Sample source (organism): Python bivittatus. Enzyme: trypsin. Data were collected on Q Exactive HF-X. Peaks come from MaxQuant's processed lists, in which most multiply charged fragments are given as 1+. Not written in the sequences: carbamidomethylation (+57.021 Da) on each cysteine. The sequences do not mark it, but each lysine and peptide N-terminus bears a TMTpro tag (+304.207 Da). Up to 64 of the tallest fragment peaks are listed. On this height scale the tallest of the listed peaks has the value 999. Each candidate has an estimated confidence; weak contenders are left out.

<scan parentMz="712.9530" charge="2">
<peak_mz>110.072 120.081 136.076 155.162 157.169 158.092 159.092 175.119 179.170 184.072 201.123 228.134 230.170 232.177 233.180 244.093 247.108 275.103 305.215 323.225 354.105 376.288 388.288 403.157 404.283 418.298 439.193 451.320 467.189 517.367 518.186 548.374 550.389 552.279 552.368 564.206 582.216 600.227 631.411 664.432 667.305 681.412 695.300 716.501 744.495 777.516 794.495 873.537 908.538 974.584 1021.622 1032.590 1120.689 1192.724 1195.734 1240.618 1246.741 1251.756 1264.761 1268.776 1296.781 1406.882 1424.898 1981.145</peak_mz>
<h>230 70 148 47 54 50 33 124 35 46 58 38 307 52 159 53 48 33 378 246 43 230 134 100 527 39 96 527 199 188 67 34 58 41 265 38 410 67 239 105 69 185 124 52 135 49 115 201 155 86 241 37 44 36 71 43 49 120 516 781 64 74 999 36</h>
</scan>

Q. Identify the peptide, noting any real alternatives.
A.
1. VLNLETK	very strong

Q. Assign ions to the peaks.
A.
451.320  y1
552.368  y2
681.412  y3
794.495  y4
908.538  y5
1021.622  y6
404.283  b1
517.367  b2
631.411  b3
744.495  b4
873.537  b5
974.584  b6
376.288  a1
716.501  a4
1424.898  precursor
305.215  whole tag

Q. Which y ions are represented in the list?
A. y1, y2, y3, y4, y5 and y6.

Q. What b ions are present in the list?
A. b1, b2, b3, b4, b5 and b6.

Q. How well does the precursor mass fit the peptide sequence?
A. Referenced to the computed m/z of 712.9521, the error is +1.3 ppm.